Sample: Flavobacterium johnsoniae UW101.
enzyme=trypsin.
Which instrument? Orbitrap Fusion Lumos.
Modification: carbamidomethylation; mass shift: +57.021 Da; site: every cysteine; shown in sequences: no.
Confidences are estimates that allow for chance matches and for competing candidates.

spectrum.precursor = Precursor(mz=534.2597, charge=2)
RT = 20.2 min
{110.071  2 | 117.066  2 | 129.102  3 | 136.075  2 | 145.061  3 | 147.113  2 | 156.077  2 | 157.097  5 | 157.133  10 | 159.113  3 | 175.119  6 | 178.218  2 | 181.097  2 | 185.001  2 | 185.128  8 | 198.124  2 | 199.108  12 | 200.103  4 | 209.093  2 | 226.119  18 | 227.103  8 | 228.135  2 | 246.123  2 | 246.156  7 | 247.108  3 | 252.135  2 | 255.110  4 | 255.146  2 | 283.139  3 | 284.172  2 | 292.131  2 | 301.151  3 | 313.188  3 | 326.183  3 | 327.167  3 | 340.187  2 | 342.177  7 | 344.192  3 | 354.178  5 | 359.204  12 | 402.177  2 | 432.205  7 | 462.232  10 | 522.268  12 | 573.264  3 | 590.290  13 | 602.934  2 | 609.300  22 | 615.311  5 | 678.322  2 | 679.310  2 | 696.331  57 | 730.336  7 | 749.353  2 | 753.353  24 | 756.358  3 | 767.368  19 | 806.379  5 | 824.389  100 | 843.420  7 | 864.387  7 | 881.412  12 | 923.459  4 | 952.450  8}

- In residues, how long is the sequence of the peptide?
  Peptide length = 11 residues.

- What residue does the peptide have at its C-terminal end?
  Arginine (R)

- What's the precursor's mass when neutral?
  The value is 1066.505 Da, the product of (m/z − 1.00728) and 2.

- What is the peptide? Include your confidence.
  GSVGASSYPSR (confidence 0.99)

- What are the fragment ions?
  y1	175.119
y3	359.204
y4	522.268
y5	609.300
y6	696.331
y7	767.368
y8	824.389
y9	923.459
y9^2	462.232
b2	145.061
b4	301.151
y3-NH3	342.177
y6-H2O	678.322
y6-NH3	679.310
y7-H2O	749.353
b3-H2O	226.119
b4-H2O	283.139
b5-H2O	354.178
a2	117.066
internal VG-CO	129.102
internal VG	157.097
internal VGA	228.135
immonium Y	136.075

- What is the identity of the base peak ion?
  That peak, m/z 824.389, is y8: the last 8 residues (GASSYPSR), charge 1+.

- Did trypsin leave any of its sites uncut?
  No, none.